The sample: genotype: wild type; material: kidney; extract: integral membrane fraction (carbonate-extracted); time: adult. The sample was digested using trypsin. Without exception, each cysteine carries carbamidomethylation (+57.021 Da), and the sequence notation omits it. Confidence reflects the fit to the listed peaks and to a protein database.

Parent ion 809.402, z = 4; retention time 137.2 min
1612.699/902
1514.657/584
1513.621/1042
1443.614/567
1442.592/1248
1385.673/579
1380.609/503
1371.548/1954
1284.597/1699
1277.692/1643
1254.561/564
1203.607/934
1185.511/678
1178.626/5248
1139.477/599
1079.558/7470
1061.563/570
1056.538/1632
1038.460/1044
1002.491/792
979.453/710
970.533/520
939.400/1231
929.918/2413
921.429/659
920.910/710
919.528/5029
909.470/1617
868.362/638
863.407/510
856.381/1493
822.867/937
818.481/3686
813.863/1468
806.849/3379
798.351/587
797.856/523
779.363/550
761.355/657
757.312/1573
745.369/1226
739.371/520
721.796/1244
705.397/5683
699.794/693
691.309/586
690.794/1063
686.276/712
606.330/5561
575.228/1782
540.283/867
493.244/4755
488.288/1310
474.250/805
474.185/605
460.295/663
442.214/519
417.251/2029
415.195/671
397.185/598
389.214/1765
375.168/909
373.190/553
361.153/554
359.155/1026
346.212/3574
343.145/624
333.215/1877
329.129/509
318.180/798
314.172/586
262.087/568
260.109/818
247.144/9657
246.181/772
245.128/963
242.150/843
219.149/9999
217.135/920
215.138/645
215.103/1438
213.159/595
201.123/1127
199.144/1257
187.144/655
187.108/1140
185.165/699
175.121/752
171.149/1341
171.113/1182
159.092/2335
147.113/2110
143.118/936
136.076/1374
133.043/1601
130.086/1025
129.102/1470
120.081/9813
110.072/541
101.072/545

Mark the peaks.
147.113 = y1; 246.181 = y2; 333.215 = y3; 493.244 = y4; 606.330 = y5; 705.397 = y6; 818.481 = y7; 919.528 = y8; 1079.558 = y9; 540.283 = y9²⁺; 1178.626 = y10; 1277.692 = y11; 247.144 = b2; 346.212 = b3; 417.251 = b4; 488.288 = b5; 1284.597 = b12; 822.867 = b16²⁺; 929.918 = b18²⁺; 979.453 = b19²⁺; 129.102 = y1-H2O; 130.086 = y1-NH3; 813.863 = b16-H2O²⁺; 920.910 = b18-H2O²⁺; 219.149 = a2; 460.295 = a5; 143.118 = VA-CO internal; 171.113 = VA internal; 171.149 = VV-CO internal; 185.165 = LV-CO internal; 187.108 = SV internal; 187.144 = TL-CO internal; 199.144 = VV internal; 201.123 = VT internal; 213.159 = LV internal; 215.103 = VD internal; 215.138 = TL internal; 242.150 = VAA internal; 262.087 = CT internal; 314.172 = VDV internal; 343.145 = VCT-H2O internal; 359.155 = DGSV internal; 361.153 = VCT internal; 373.190 = VLC internal; 375.168 = CTL internal; 101.072 = imm Q; 110.072 = imm H; 120.081 = imm F; 133.043 = imm C(cam)

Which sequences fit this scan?
1. FVVAAGEDMHQVTDGSVDVVVCTLVLCSVK, probability 0.99

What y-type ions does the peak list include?
y1, y2, y3, y4, y5, y6, y7, y8, y9, y10 and y11.

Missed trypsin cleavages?
No site was missed.